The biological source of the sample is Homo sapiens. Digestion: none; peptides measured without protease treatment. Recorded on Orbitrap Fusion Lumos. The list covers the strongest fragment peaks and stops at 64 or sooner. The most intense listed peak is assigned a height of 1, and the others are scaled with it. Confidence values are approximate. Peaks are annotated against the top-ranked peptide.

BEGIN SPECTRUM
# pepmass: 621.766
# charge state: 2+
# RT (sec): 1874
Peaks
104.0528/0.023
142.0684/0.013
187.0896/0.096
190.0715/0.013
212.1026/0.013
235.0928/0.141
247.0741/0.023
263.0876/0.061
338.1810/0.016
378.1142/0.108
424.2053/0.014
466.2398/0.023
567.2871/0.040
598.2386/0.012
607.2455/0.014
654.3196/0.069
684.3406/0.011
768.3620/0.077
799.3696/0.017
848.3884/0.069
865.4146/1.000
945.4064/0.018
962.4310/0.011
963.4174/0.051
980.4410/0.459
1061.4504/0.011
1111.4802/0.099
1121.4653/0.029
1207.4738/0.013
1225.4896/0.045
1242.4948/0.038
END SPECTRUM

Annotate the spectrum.
104.0528 immonium M; 212.1026 internal-PN; 235.0928 a_2+; 247.0741 internal-MD; 263.0876 b_2+; 338.1810 y_2+; 378.1142 b_3+; 424.2053 y_7-H2O++; 466.2398 y_3+; 567.2871 y_4+; 654.3196 y_5+; 684.3406 internal-PNSTQR; 768.3620 y_6+; 848.3884 y_7-NH3+; 865.4146 y_7+; 962.4310 y_8-H2O+; 963.4174 y_8-NH3+; 980.4410 y_8+; 1061.4504 b_9+; 1111.4802 y_9+

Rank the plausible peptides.
MMDPNSTQRY - 99%

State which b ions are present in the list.
b2, b3 and b9.

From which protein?
Exportin-5 (XPO5, Q9HAV4), residues 20 to 29.